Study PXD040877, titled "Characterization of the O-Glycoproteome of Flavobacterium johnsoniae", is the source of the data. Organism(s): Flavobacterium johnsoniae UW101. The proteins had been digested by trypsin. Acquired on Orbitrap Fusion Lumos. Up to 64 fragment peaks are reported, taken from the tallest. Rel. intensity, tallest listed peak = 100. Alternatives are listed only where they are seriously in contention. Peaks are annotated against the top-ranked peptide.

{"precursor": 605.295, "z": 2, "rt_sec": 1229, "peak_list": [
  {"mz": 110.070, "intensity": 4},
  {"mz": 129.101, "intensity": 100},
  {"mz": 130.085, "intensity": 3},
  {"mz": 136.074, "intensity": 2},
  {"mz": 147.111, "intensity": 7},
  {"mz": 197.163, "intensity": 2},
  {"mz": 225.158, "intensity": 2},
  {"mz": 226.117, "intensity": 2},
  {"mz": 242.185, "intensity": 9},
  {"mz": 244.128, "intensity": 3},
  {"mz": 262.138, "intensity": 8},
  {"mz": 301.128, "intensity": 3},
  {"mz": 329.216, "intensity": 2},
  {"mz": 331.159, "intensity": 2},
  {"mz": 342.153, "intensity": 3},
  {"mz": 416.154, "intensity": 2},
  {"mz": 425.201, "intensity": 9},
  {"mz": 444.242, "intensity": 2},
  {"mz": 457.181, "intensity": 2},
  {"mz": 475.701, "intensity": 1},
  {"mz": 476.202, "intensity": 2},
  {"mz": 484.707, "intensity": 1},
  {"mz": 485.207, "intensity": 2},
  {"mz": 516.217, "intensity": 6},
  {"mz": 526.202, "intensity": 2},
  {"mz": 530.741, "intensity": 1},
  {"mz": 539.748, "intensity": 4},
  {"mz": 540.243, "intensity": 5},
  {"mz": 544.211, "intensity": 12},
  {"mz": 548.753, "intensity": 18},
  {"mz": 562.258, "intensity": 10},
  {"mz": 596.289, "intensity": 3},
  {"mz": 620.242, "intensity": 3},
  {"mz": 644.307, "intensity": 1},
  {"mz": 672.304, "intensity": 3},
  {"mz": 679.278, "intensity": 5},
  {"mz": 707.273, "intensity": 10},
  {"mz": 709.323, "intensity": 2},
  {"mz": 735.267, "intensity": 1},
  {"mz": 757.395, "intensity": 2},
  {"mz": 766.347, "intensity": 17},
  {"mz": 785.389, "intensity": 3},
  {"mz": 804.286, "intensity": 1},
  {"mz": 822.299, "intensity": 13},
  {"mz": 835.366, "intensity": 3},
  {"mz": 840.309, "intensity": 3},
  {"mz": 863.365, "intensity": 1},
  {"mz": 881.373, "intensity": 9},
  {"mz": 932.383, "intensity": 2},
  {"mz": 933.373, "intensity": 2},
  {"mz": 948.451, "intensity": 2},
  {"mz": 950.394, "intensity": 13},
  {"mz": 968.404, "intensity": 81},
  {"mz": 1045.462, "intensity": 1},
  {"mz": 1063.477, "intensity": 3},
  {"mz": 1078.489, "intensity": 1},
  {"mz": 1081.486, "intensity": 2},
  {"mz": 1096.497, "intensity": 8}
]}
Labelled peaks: y1 +K at 147.11, y2 +D at 262.14, y3 +Y at 425.20, y4 +H at 562.26, y5 +F at 709.32, y6 +G at 766.35, y7 +D at 881.37, y8 +S at 968.40, y8^2 at 484.71, y9 +K at 1096.50, y9^2 at 548.75, b2 +IK at 242.19, b3 +S at 329.22, b4 +D at 444.24, b7 +GFH at 785.39, b8 +Y at 948.45, b9 +D at 1063.48, y1-18 at 129.10, y1-17 at 130.09, y2-18 at 244.13, y7-18 at 863.37, y8-18 at 950.39, y8-18^2 at 475.70, y9-18 at 1078.49, y9-18^2 at 539.75, y9-17^2 at 540.24, b2-17 at 225.16, b9-18 at 1045.46, a7 at 757.40, p-18^2 at 596.29, internal HY at 301.13, internal KSD at 331.16, internal GFH at 342.15, internal HYD at 416.15, internal DGFH at 457.18, H immonium at 110.07, Y immonium at 136.07
Ranked matches:
1. IKSDGFHYDK | near certain
Mods: none | Formula: C55H80N14O17 | Backbone bonds with an ion: 9 of 9 | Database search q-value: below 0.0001 | Protein: histidine kinase (Fjoh_3461, A5FE88) | Measured neutral mass: 1208.575 Da